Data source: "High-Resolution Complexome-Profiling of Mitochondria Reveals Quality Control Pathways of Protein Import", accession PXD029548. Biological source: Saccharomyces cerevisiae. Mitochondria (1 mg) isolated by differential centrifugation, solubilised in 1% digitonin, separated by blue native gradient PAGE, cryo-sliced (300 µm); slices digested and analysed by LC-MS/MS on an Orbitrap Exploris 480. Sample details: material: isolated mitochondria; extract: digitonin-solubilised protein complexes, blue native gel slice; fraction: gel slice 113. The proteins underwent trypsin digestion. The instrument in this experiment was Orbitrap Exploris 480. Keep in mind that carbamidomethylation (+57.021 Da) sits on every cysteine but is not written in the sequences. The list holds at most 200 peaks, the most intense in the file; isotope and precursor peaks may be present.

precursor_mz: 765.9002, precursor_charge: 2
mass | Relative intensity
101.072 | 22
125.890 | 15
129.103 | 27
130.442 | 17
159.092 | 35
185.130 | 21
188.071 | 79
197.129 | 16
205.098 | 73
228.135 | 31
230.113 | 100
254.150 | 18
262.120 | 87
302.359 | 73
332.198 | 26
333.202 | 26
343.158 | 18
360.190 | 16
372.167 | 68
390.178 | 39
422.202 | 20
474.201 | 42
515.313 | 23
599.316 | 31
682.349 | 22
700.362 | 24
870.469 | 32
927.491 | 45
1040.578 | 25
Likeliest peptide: LNDKQTGLGLTQGW, probability 99%
Mods: none
Monoisotopic mass: 1529.7838 Da
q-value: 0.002
Species: Saccharomyces cerevisiae
Measured neutral mass: 1529.786 Da
Peak identities:
- imm Q, 101.07
- imm W, 159.09
- y1, 205.10
- b2, 228.14
- internal-QT, 230.11
- y2, 262.12
- b3, 343.16
- y3-H2O, 372.17
- y3, 390.18
- y4-NH3, 474.20
- b5, 599.32
- b6-H2O, 682.35
- b6, 700.36
- b8, 870.47
- b9, 927.49
- b10, 1040.58